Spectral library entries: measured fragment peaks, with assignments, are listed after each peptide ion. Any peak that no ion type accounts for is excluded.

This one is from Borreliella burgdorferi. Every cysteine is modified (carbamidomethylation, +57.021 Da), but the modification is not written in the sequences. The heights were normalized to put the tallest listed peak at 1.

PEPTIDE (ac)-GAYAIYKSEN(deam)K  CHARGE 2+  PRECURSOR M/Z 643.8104
* '102.055','0.09' imm(E)
* '129.102','0.25' y(1)-H2O
* '130.086','0.07' y(1)-NH3
* '136.076','0.04' imm(Y)
* '143.081','0.08' a(2)
* '147.113','0.14' y(1)
* '153.066','0.05' b(2)-H2O
* '171.076','0.19' b(2)
* '244.129','0.09' y(2)-H2O
* '262.140','0.08' y(2)
* '345.177','0.07' int KSE
* '441.733','0.07' y(7)++
* '460.203','0.06' y(4)-H2O
* '508.241','0.07' int YKSE
* '588.300','0.05' y(5)-H2O
* '606.311','0.29' y(5)
* '751.363','0.11' y(6)-H2O
* '769.374','1.00' y(6)
* '882.457','0.38' y(7)
Confidence: 0.90

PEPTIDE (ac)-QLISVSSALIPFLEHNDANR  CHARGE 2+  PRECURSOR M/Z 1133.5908
* '120.081','0.01' imm(F)
* '175.119','0.02' y(1)
* '359.194','0.03' int SSAL
* '360.199','0.08' y(3)
* '589.270','0.03' y(5)
* '606.793','0.05' y(10)++
* '663.340','0.02' y(11)++
* '663.836','0.02' y(11)++ M+1
* '726.330','0.08' y(6)
* '855.372','0.06' y(7)
* '968.457','0.03' y(8)
* '969.458','0.03' y(8) M+1
* '1115.523','0.03' y(9)
* '1116.526','0.03' y(9) M+1
* '1195.558','0.06' y(10)-NH3
* '1212.577','0.75' y(10)
* '1213.580','1.00' y(10) M+1
* '1325.660','0.12' y(11)
* '1438.746','0.08' y(12)
* '1509.785','0.04' y(13)
* '1596.816','0.04' y(14)
* '1683.843','0.09' y(15)
* '1765.875','0.02' y(16)-NH3
* '1869.939','0.03' y(17)
Confidence: 0.99

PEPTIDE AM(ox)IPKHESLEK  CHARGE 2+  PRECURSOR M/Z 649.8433
* '110.071','0.13' imm(H)
* '129.102','0.38' y(1)-H2O
* '130.086','0.11' y(1)-NH3
* '147.113','0.20' y(1)
* '155.082','0.09' b(2)-CH4SO
* '219.080','0.88' b(2)
* '226.155','0.14' int PK
* '258.145','0.15' y(2)-H2O
* '267.109','0.11' int HE
* '276.156','0.11' y(2)
* '332.165','0.12' b(3)
* '484.265','0.13' y(8)++
* '540.810','0.06' y(9)++
* '579.289','0.10' int PKHES
* '605.315','0.10' y(5)
* '617.845','0.18' parent-CH4SO++
* '692.375','0.14' int PKHESL
* '742.374','0.25' y(6)
* '870.470','0.09' y(7)
* '949.510','0.09' y(8)-H2O
* '967.522','1.00' y(8)
* '1080.608','0.10' y(9)
Confidence: 0.99